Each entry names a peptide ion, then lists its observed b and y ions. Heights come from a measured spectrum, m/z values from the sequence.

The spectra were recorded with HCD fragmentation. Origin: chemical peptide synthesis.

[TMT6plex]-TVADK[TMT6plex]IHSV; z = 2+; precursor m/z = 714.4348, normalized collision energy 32
> 331.218  15 [b1]
> 342.177  21 [y3]
> 430.286  12 [b2]
> 487.308  17 [b5 2+]
> 501.323  9 [b3]
> 543.850  32 [b6 2+]
> 612.379  100 [b7 2+]
> 616.350  45 [b4]
> 655.895  59 [b8 2+]
> 812.519  31 [y5]
> 927.546  7 [y6]
> 973.608  9 [b5]
> 998.583  13 [y7]
> 1086.692  10 [b6]
> 1097.652  11 [y8]

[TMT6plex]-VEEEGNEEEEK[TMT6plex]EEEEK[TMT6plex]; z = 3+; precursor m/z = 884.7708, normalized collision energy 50
> 329.239  100 [b1]
> 376.276  48 [y1]
> 458.281  98 [b2]
> 505.318  23 [y2]
> 587.324  55 [b3]
> 634.361  13 [y3]
> 716.366  32 [b4]
> 763.404  10 [y4]
> 773.388  23 [b5]
> 887.431  25 [b6]
> 892.446  8 [y5]
> 1016.473  14 [b7]
> 1145.516  8 [b8]
> 1274.559  5 [b9]
> 1403.601  2 [b10]

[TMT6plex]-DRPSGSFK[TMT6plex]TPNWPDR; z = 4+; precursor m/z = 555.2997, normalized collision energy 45
> 175.119  100 [y1]
> 251.153  10 [b2 2+]
> 290.146  4 [y2]
> 299.679  3 [b3 2+]
> 345.197  30 [b1]
> 387.199  24 [y3]
> 415.222  3 [b6 2+]
> 445.259  6 [b8 3+]
> 478.942  4 [b9 3+]
> 488.756  2 [b7 2+]
> 501.298  5 [b2]
> 511.293  1 [b10 3+]
> 549.307  9 [b11 3+]
> 573.278  8 [y4]
> 621.843  1 [y8 2+]
> 667.385  3 [b8 2+]
> 687.321  5 [y5]
> 695.377  2 [y9 2+]
> 717.909  1 [b9 2+]
> 767.404  2 [y11 2+]
> 784.374  17 [y6]
> 823.457  2 [b11 2+]
> 829.437  2 [b6]
> 859.447  1 [y13 2+]
> 885.421  3 [y7]
> 976.505  5 [b7]

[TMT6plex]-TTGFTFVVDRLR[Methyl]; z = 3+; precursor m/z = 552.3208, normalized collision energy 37
> 189.135  60 [y1]
> 229.664  100 [y3 2+]
> 302.219  10 [y2]
> 331.218  10 [b1]
> 336.711  6 [y5 2+]
> 386.245  8 [y6 2+]
> 432.266  6 [b2]
> 458.320  19 [y3]
> 459.780  8 [y7 2+]
> 489.287  36 [b3]
> 510.303  5 [y8 2+]
> 573.347  5 [y4]
> 612.348  9 [y10 2+]
> 636.355  45 [b4]
> 662.872  19 [y11 2+]
> 672.415  11 [y5]
> 677.372  24 [b10 2+]
> 733.914  5 [b11 2+]
> 737.403  55 [b5]
> 771.484  5 [y6]
> 884.472  26 [b6]
> 918.552  2 [y7]
> 983.540  9 [b7]
> 1019.600  2 [y8]
> 1197.635  11 [b9]

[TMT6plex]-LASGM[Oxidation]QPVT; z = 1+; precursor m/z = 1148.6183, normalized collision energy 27
> 219.134  1 [y2]
> 316.187  6 [y3]
> 343.254  12 [b1]
> 414.291  18 [b2]
> 444.245  4 [y4]
> 501.323  18 [b3]
> 558.345  9 [b4]
> 705.380  26 [b5]
> 735.334  3 [y7]
> 806.371  7 [y8]
> 833.439  100 [b6]
> 930.492  8 [b7]
> 1029.560  73 [b8]

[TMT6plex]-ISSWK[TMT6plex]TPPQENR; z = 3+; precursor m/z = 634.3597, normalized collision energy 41
> 175.119  58 [y1]
> 289.162  76 [y2]
> 322.162  5 [y5 2+]
> 343.254  46 [b1]
> 370.688  5 [y6 2+]
> 418.204  8 [y3]
> 430.286  26 [b2]
> 517.318  44 [b3]
> 530.831  61 [b5 2+]
> 546.263  7 [y4]
> 581.355  54 [b6 2+]
> 599.841  6 [y8 2+]
> 629.882  2 [b7 2+]
> 643.316  28 [y5]
> 692.880  5 [y9 2+]
> 703.398  16 [b4]
> 736.396  6 [y10 2+]
> 740.369  100 [y6]
> 779.912  18 [y11 2+]
> 806.959  4 [b10 2+]
> 841.416  26 [y7]
> 863.980  11 [b11 2+]
> 1060.656  4 [b5]
> 1161.703  3 [b6]
> 1198.674  4 [y8]
> 1558.818  1 [y11]

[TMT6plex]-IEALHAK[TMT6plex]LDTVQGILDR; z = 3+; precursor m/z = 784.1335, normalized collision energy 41
> 175.119  100 [y1]
> 290.146  8 [y2]
> 343.254  44 [b1]
> 397.242  10 [b5 2+]
> 403.230  6 [y3]
> 432.761  3 [b6 2+]
> 472.297  91 [b2]
> 543.334  91 [b3]
> 573.336  16 [y5]
> 611.390  10 [b7 2+]
> 656.418  67 [b4]
> 667.932  5 [b8 2+]
> 701.394  10 [y6]
> 725.445  24 [b9 2+]
> 743.943  3 [y11 2+]
> 775.969  6 [b10 2+]
> 779.462  4 [y12 2+]
> 793.477  26 [b5]
> 800.462  9 [y7]
> 825.503  4 [b11 2+]
> 847.991  3 [y13 2+]
> 864.514  13 [b6]
> 889.532  3 [b12 2+]
> 901.510  50 [y8]
> 904.533  4 [y14 2+]
> 918.043  3 [b13 2+]
> 1016.537  13 [y9]
> 1129.621  13 [y10]
> 1486.879  2 [y11]
> 1557.916  3 [y12]